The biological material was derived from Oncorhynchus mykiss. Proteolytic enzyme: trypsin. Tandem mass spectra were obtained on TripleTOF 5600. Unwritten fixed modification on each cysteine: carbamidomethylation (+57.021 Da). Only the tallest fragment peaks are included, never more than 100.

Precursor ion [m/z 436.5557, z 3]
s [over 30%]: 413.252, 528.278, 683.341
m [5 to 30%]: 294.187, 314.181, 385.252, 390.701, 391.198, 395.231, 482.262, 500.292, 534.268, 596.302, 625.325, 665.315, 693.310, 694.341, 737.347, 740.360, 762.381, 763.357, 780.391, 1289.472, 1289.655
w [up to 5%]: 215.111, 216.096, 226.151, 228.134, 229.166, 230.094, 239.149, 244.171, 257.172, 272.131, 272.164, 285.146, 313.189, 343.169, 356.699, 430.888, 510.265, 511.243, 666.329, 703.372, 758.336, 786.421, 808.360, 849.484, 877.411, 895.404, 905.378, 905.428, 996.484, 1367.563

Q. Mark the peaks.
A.
int(AGV) 228.134
a3 229.166
b3-H2O 239.149
y2 294.187
b4 314.181
y7(2+) 390.701
y3 395.231
b5 413.252
parent-NH3(3+) 430.888
y4 482.262
b6-H2O 510.265
b6-NH3 511.243
b6 528.278
y5 596.302
b7 625.325
y6-H2O 665.315
y6 683.341
b8-H2O 694.341
y7-H2O 762.381
y7-NH3 763.357
y7 780.391
y8-H2O 877.411
y8 895.404
b11-H2O 996.484

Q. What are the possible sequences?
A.
1) KGAGVDPSNSTFK [secure]

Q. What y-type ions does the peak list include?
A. y2, y3, y4, y5, y6, y7 and y8.